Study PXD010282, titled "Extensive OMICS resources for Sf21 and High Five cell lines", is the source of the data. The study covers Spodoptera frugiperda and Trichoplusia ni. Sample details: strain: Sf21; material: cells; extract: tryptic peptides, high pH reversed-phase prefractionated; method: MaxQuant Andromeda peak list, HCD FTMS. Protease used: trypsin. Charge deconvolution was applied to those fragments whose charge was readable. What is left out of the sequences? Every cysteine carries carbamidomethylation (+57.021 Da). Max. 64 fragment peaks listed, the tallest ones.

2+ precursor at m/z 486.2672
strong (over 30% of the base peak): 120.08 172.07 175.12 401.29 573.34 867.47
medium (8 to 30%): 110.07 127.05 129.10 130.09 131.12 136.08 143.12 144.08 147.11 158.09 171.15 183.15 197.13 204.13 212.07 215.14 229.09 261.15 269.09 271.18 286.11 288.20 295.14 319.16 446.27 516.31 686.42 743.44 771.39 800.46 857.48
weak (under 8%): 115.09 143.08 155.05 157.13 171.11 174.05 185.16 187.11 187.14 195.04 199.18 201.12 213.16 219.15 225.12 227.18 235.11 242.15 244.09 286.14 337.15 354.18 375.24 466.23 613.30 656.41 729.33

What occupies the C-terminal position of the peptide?
Arginine, R.

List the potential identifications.
NGGGIGDILR, very high, 99%

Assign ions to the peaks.
| m/z | ion |
|---|---|
| 175.12 | y1 |
| 288.20 | y2 |
| 401.29 | y3 |
| 516.31 | y4 |
| 573.34 | y5 |
| 686.42 | y6 |
| 743.44 | y7 |
| 800.46 | y8 |
| 857.48 | y9 |
| 172.07 | b2 |
| 229.09 | b3 |
| 286.11 | b4 |
| 158.09 | y1-NH3 |
| 271.18 | y2-NH3 |
| 155.05 | b2-NH3 |
| 212.07 | b3-NH3 |
| 269.09 | b4-NH3 |
| 144.08 | a2 |
| 143.12 | internal GI-CO |
| 171.11 | internal GI |
| 199.18 | internal IL-CO |
| 227.18 | internal IL |
| 286.14 | internal IGD |

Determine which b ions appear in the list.
b2, b3 and b4.